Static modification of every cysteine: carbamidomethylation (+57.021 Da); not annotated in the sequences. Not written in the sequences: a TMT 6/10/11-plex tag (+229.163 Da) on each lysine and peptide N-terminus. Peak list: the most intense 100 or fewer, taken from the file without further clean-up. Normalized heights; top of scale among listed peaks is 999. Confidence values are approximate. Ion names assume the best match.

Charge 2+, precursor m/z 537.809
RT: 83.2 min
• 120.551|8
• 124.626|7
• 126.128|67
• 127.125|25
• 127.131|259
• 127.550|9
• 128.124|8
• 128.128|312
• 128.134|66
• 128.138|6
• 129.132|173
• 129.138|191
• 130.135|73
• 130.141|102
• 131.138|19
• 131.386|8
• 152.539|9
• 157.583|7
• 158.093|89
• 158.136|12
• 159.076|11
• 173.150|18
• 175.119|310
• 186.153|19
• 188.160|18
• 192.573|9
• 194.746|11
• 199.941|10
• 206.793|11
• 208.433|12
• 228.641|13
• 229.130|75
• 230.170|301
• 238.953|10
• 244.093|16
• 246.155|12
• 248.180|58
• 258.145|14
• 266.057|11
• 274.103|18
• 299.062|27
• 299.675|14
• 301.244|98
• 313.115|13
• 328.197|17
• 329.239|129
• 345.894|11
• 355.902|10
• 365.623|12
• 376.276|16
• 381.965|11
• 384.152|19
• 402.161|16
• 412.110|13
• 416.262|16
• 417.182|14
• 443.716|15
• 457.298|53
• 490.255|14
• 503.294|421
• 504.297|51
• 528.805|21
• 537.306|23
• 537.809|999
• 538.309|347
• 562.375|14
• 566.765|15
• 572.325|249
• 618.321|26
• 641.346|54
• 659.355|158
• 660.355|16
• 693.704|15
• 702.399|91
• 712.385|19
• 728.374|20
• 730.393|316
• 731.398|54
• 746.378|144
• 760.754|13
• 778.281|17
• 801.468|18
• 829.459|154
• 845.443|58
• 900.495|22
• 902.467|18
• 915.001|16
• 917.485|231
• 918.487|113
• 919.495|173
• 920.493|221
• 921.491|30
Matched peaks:
- 175.119: y1 +R
- 246.155: y2 +A
- 416.262: y4 +AV
- 503.294: y5 +S
- 618.321: y6 +D
- 746.378: y7 +Q
- 329.239: b1 +V
- 457.298: b2 +Q
- 572.325: b3 +D
- 659.355: b4 +S
- 730.393: b5 +A
- 829.459: b6 +V
- 900.495: b7 +A
- 158.093: y1-NH3
- 229.130: y2-NH3
- 328.197: y3-NH3
- 728.374: y7-H2O
- 641.346: b4-H2O
- 712.385: b5-H2O
- 301.244: a1
- 702.399: a5
- 801.468: a6
- 528.805: p-H2O++
- 537.809: p++
- 159.076: internal SA
- 244.093: internal QD
- 258.145: internal SAV
- 274.103: internal DSA
- 402.161: internal QDSA
- 230.170: cleaved tag
- 126.128: reporter ion
- 127.125: reporter ion
- 127.131: reporter ion
- 128.124: reporter ion
- 128.128: reporter ion
- 128.134: reporter ion
- 128.138: reporter ion
- 129.132: reporter ion
- 129.138: reporter ion
- 130.135: reporter ion
- 130.141: reporter ion
- 131.138: reporter ion
- 504.297: y5 isotope
- 538.309: p++ isotope
- 660.355: b4 isotope
- 731.398: b5 isotope
Possible peptides: {"VQDSAVAR": 0.99}
Modified residues: only the fixed ones; Monoisotopic mass: 1073.6032 Da; Taxon: Homo sapiens

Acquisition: Sample from Homo sapiens. Proteins were proteolysed with trypsin. Instrument = Q Exactive; fragmentation = HCD.